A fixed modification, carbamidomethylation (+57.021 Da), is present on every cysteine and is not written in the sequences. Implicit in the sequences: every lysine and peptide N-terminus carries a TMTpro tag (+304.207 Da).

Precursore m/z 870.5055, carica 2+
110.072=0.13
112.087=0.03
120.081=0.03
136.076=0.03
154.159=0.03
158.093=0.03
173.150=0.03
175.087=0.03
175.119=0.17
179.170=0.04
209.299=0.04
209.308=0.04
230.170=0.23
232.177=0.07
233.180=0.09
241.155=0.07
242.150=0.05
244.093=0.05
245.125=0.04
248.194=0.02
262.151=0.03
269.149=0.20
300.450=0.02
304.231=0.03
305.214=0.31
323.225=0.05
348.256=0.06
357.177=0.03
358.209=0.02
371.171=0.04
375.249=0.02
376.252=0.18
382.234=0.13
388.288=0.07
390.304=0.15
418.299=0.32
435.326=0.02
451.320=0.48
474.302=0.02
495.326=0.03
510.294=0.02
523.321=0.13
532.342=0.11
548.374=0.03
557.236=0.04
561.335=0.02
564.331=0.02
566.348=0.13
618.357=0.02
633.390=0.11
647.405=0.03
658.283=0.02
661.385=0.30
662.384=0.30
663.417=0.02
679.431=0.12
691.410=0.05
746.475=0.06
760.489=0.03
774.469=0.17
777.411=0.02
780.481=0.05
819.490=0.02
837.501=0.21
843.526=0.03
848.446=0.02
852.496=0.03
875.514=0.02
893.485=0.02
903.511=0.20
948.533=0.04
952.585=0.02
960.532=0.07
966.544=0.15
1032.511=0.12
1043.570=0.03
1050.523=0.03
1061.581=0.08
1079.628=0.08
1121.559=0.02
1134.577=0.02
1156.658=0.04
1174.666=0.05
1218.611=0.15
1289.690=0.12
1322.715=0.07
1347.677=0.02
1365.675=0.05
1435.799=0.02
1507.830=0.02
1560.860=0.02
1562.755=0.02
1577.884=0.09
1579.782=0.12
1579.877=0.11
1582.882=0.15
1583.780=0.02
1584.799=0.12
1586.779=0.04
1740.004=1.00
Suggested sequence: LNEIEGTLN(deam)K (99%)
Molecular formula: C64[13C]14H132N14[15N]4O25
Monoisotopic mass: 1738.9962 Da
Precursor error: +0.1 ppm
Share of listed intensity explained: 52%
Bond coverage: 9 of 9
From protein: Laminin subunit gamma-1 (LAMC1, P11047)
Residues: 1535-1544
Protein's organism: Homo sapiens
Precursor neutral mass: 1738.996 Da
Order not fixed by the main ion series: none
Peaks accounted for: whole tag (305.214), internal-NEI (357.177), a1 (390.304), b1 (418.299), y1 (451.320), b2 (532.342), y2 (566.348), a3 (633.390), b3 (661.385), y3 (679.431), a4 (746.475), b4 (774.469), y4 (780.481), y5-H2O (819.490), y5 (837.501), a5 (875.514), b5 (903.511), y6-H2O (948.533), b6 (960.532), y6 (966.544), b7-H2O (1043.570), b7 (1061.581), y7 (1079.628), b8-H2O (1156.658), b8 (1174.666), b9 (1289.690), y9 (1322.715), precursor (1740.004)

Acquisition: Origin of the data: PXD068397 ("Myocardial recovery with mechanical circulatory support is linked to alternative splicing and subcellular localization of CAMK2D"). This one is from Homo sapiens. Proteolysis: trypsin. Instrument used: Q Exactive HF-X. Fragment peaks have been charge-reduced to 1+ wherever their charge could be determined.